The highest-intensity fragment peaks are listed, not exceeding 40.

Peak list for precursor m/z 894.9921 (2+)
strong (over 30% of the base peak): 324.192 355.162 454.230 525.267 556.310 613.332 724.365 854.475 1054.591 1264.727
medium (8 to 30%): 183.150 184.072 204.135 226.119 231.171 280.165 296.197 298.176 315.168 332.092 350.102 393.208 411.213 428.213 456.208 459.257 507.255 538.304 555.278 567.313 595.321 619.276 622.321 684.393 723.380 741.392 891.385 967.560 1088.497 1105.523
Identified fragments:
* 204.135 = y2
* 459.257 = y5
* 556.310 = y6
* 613.332 = y7
* 741.392 = y8
* 854.475 = y9
* 967.560 = y10
* 1054.591 = y11
* 1264.727 = y13
* 324.192 = b3
* 525.267 = b5
* 622.321 = b6
* 538.304 = y6-H2O
* 595.321 = y7-H2O
* 723.380 = y8-H2O
* 724.365 = y8-NH3
* 507.255 = b5-H2O
* 296.197 = a3
* 280.165 = internal PLS-H2O
* 298.176 = internal PLS
* 315.168 = internal LSN
Potential peptides:
  [Gln->pyro-Glu]-QVLSNPLSLIQGPPGTGK (99%)
PTMs: cyclisation to pyroglutamate on the N-terminus | Error: -4.7 ppm | Intensity explained: 69% | Backbone bonds with an ion: 11 of 17 | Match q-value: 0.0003 | Protein: Upf1 domain-containing protein (SMACR_07821, A0A8S8ZTA6) | Location: 466-483 | Measured neutral mass: 1787.970 Da

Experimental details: Sample: Sordaria macrospora. Conditions of this sample: material: mycelium; medium: Sordaria Westergaard's medium with 50 nM biotin and 40 mg/L arginine; time: 4 days growth; treatment: biotin boost 10 µM, 30 min; extract: biotin affinity purification (Strep-Tactin). The digest was prepared with trypsin. The instrument was Q Exactive HF. The software merged each recognised isotope cluster into one peak at charge 1.